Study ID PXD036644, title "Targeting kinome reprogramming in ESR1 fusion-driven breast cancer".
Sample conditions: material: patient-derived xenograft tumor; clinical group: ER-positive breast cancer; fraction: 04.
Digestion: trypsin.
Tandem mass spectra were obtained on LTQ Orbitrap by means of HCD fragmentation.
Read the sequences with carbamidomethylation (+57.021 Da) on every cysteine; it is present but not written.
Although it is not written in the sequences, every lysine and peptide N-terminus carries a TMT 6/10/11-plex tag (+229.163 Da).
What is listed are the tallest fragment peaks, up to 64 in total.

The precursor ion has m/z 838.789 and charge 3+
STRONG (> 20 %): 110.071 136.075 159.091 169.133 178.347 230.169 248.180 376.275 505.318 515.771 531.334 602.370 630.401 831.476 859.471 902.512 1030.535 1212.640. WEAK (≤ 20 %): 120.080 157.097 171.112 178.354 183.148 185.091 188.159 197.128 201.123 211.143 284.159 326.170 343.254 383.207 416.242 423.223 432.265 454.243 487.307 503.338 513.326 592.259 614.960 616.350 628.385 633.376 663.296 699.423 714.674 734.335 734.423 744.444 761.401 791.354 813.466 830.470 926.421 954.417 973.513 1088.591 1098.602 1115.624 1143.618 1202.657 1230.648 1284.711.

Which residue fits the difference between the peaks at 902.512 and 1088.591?
The gap is 186.079, which matches tryptophan (W), residue mass 186.079.

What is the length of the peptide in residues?
19 residues long.

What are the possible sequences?
  TTVVNDNGLSPVWAPTQEK	0.99

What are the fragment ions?
157.097	int(SP-CO)
159.091	imm W
169.133	int(PV-CO)
171.112	int(GL)
185.091	int(SP)
197.128	int(PV)
201.123	int(TV)
230.169	cleaved tag
284.159	int(SPV)
376.275	y1
383.207	int(PVW)
416.242	y5^2
432.265	b2
454.243	int(PVWA)
487.307	y2-H2O
503.338	a3
505.318	y2
513.326	b3-H2O
531.334	b3
616.350	y3-NH3
630.401	b4
633.376	y3
734.423	y4
744.444	b5
813.466	y5-H2O
831.476	y5
859.471	b6
902.512	y6
973.513	b7
1030.535	b8
1088.591	y7
1115.624	a9
1143.618	b9
1202.657	a10
1212.640	b10-H2O
1230.648	b10
1284.711	y9

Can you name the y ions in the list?
y1, y2, y3, y4, y5, y6, y7 and y9.

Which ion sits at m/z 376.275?
m/z 376.275 corresponds to y1, i.e. the last residue (K), charge 1+.

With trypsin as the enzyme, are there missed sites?
Zero missed sites.

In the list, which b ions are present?
b2, b3, b4, b5, b6, b7, b8, b9 and b10.